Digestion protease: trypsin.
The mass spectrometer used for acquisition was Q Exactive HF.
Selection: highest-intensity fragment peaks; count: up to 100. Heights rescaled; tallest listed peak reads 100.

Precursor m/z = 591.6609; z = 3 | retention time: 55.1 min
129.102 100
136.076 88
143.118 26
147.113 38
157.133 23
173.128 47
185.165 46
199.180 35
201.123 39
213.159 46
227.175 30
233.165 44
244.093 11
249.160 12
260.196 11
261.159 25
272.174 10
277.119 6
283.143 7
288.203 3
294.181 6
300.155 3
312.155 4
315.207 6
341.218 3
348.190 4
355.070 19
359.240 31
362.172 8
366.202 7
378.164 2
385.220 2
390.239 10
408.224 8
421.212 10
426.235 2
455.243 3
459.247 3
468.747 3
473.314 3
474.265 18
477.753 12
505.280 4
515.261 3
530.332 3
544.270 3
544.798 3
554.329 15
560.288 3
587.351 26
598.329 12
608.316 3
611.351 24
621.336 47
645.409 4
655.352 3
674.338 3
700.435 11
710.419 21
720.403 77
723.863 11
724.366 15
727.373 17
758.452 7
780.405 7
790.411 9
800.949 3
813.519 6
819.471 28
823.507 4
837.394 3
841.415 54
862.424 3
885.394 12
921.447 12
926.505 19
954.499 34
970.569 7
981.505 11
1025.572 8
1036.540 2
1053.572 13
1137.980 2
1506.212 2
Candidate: ARQLEENLVVFDLAR [99%]
Theoretical neutral mass: 1771.9581 Da
Error: +1.6 ppm
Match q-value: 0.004
Specificity: one end was not made by the enzyme
Residues whose order the peaks leave open: A1-E5, L13-R15
Annotation:
- 300.155: internal-DLA
- 359.240: y3
- 362.172: internal-VFD
- 421.212: b7++
- 468.747: b8-H2O++
- 474.265: y4
- 477.753: b8++
- 598.329: b5
- 621.336: y5
- 720.403: y6
- 727.373: b6
- 819.471: y7
- 841.415: b7
- 926.505: a8
- 954.499: b8
- 1025.572: a9
- 1036.540: b9-NH3
- 1053.572: b9